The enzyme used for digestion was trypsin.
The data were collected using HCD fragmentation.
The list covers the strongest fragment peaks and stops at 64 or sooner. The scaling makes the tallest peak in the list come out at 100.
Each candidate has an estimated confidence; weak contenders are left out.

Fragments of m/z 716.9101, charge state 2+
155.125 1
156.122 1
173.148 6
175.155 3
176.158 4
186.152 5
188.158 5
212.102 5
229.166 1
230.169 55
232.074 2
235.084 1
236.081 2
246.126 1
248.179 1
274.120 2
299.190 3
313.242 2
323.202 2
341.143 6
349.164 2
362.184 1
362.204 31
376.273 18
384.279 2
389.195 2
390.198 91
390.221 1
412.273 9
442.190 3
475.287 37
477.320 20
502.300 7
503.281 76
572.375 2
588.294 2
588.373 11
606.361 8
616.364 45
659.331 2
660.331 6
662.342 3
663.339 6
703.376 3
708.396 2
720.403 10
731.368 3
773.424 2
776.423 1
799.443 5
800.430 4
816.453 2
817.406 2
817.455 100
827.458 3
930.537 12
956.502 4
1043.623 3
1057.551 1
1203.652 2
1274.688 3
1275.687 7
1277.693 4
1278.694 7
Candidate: (+229.16)-C(+57.02)IIPNETK(+229.16)
Est. probability: 0.50
Also possible: (+229.16)-C(+57.02)LIPNETK(+229.16) 0.50
Leucine and isoleucine cannot be told apart here.
Neutral mass: 1431.806 Da
Peak labels (best match):
212.102  int(PN)
230.169  whole tag
341.143  int(PNE)
362.204  a1
376.273  y1
390.198  b1
442.190  int(PNET)
475.287  a2
477.320  y2
503.281  b2
588.373  a3
606.361  y3
616.364  b3
703.376  y4-NH3
708.396  p-NH3²⁺
720.403  y4
799.443  y5-H2O
800.430  y5-NH3
817.455  y5
827.458  b5
930.537  y6
956.502  b6
1043.623  y7
1057.551  b7